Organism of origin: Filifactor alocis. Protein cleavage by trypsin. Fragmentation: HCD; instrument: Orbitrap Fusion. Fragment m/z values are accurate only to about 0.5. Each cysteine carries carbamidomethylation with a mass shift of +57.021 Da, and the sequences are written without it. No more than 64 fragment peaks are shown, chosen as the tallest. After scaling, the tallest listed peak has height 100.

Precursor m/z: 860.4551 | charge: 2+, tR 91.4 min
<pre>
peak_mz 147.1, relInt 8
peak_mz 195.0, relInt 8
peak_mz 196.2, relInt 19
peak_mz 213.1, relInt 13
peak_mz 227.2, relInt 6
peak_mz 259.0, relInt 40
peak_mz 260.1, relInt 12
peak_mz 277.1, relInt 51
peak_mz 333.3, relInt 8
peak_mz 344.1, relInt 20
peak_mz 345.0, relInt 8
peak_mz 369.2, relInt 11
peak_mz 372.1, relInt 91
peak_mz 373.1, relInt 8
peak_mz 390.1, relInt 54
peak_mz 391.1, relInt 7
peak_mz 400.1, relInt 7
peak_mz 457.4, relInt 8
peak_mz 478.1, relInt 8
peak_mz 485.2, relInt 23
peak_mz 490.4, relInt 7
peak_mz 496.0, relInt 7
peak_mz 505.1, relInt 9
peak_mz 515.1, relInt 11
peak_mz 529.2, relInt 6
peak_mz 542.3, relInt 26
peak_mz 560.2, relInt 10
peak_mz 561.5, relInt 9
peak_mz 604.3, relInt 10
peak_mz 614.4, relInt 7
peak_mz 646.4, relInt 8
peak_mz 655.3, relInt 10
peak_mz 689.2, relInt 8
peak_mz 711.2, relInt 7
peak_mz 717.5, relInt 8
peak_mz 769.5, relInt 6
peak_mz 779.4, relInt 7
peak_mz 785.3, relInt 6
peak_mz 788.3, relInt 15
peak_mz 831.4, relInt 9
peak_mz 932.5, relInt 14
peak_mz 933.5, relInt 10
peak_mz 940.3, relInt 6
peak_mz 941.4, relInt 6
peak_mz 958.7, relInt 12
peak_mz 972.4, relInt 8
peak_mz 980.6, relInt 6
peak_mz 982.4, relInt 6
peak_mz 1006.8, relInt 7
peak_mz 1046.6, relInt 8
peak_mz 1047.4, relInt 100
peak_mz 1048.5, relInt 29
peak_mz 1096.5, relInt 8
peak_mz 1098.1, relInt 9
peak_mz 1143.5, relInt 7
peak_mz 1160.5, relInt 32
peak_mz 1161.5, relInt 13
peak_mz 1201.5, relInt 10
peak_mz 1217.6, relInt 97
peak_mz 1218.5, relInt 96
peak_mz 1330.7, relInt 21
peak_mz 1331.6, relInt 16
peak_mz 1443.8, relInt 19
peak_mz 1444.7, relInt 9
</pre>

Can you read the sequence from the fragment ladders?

Taking the precursor at m/z 860.4551 with its charge of 2+, we get a neutral mass of 1718.896 Da.

y series (read from the C-terminus; start 19.018, water plus a proton):
y1 147.1: +128.1 = K/Q
y2 260.1: +113.0 = L/I
y4 490.4: +230.3 = possibly D + D, or E + T, or M + V
y5 604.3: +113.9 = N
y6 717.5: +113.2 = L/I
y7 831.4: +113.9 = N
y8 932.5: +101.1 = T
y9 1047.4: +114.9 = D
y10 1160.5: +113.1 = L/I
y11 1217.6: +57.1 = G
y12 1330.7: +113.1 = L/I
y13 1443.8: +113.1 = L/I
The whole peptide (MH+) lies 276.1 above the last y ion, matching possibly E + F, or E + M(+15.99), or L/I + Y

Reading from the N-terminal end, the b series starts at a proton (1.007):
b2 277.1: +276.1 = possibly E + F, or E + M(+15.99), or L/I + Y
b3 390.1: +113.0 = L/I
b5 560.2: +170.1 = possibly A + V, or G + L/I
b7 788.3: +228.1 = possibly D + L/I, or E + V, or M + P, or N + N

Result: <276.1>LLGLDTNLN<230.3>L(K/Q), incomplete where a mass is shown. Leu and Ile weigh the same, so both are written L.

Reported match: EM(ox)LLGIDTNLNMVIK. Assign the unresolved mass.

276.1: EM(ox), 276.078 by calculation
230.3: MV, 230.109 by calculation
Calculated mass 1718.895 Da; observed 1718.896 Da.

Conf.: 99%
Peaks accounted for:
y1: 147.1
b2-18: 259.0
y2: 260.1
b2: 277.1
b3-18: 372.1
b3-18+i: 373.1
b3: 390.1
b3+i: 391.1
b4-18: 485.2
y4: 490.4
b5-18: 542.3
b5: 560.2
y5: 604.3
b6-18: 655.3
y6: 717.5
b7: 788.3
y7: 831.4
y8: 932.5
y8+i: 933.5
y9: 1047.4
y9+i: 1048.5
y10-17: 1143.5
y10: 1160.5
y10+i: 1161.5
y11: 1217.6
y12: 1330.7
y12+i: 1331.6
y13: 1443.8
y13+i: 1444.7